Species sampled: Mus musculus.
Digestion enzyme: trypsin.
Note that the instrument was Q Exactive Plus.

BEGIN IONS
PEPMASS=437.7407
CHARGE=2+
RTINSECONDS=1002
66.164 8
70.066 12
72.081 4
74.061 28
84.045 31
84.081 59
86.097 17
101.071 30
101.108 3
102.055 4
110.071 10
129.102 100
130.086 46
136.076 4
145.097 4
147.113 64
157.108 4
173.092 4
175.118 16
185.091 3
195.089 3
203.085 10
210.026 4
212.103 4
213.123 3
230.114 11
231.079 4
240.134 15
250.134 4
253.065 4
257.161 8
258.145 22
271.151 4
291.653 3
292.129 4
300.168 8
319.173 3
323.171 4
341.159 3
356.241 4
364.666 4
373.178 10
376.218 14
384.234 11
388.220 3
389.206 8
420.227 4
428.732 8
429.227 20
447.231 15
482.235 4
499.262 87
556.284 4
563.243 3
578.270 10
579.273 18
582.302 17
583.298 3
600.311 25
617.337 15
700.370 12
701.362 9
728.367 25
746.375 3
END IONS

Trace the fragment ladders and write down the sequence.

The precursor, m/z 437.7407 with charge state 2+, has neutral mass 873.467 Da.

We read the b series from the N-terminus, starting from a proton (1.007):
b2 271.151: +270.144 = perhaps N + R (order unknown)
b3 384.234: +113.083 = L/I
b4 499.262: +115.028 = D
b5 600.311: +101.049 = T
b6 728.367: +128.056 = Q
From: last b ion; to: whole peptide (MH+ - H2O); difference: 128.10 = K

From these steps alone: <gap 270.144>LDTQK. Each L may be isoleucine.

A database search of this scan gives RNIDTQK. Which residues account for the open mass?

270.144: RN, 270.144 by calculation
The peptide's calculated mass is 873.467 Da.

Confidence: 99%
What each peak is:
  129.102 y1-H2O
  499.262 b4
  147.113 y1
  84.081 imm K-NH3
  130.086 y1-NH3
  84.045 imm Q-NH3
  101.071 imm Q
  74.061 imm T
  728.367 b6
  600.311 b5
  258.145 y2-NH3
  429.227 parent-NH3^2+
  86.097 imm L/I
  582.302 b5-H2O
  376.218 y3
  700.370 a6
  384.234 b3
  230.114 internal-TQ
  428.732 parent-H2O^2+
  257.161 y2-H2O
  482.235 b4-NH3
  271.151 b2
  250.134 b4^2+
  212.103 internal-TQ-H2O
  356.241 a3
  291.653 b5-H2O^2+
  101.108 imm K